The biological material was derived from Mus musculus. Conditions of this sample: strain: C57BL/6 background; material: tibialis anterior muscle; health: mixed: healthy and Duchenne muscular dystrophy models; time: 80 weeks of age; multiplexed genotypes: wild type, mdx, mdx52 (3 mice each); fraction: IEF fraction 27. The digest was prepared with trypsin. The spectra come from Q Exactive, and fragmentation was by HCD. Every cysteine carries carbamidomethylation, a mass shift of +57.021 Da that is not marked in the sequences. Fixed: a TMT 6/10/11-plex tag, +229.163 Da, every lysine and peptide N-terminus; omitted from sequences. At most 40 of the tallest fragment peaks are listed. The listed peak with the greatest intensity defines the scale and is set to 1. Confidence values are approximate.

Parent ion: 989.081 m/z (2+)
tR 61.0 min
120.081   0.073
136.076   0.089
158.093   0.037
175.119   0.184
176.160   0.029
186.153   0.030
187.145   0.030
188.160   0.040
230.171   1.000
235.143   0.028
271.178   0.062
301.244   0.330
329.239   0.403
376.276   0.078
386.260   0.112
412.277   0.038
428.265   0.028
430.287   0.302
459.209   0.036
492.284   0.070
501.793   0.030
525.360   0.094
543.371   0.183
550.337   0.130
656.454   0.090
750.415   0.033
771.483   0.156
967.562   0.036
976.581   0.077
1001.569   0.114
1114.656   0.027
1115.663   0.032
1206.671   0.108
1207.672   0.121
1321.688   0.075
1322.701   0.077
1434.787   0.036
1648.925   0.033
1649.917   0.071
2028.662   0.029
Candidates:
1. VTLIDTELLAEYVIR 99%
Intensity explained: 85%
Cleavages seen: 10 of 14
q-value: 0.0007
Protein match: Receptor-type tyrosine-protein phosphatase mu (Ptprm, P28828)
Residues: 1024-1038
Organism: Mus musculus
Precursor neutral mass: 1976.147 Da
Peak labels: 136.076 [imm Y], 158.093 [y(1)-NH3], 175.119 [y(1)], 230.171 [cleaved tag], 271.178 [y(2)-NH3], 301.244 [a(1)], 329.239 [b(1)], 412.277 [b(2)-H2O], 430.287 [b(2)], 459.209 [internal-IDTE], 525.360 [b(3)-H2O], 543.371 [b(3)], 550.337 [y(4)], 656.454 [b(4)], 750.415 [y(6)], 771.483 [b(5)], 976.581 [y(8)], 1001.569 [b(7)], 1114.656 [b(8)], 1115.663 [b(8) 13C], 1206.671 [y(10)], 1207.672 [y(10) 13C], 1321.688 [y(11)], 1322.701 [y(11) 13C], 1434.787 [y(12)], 1648.925 [y(14)]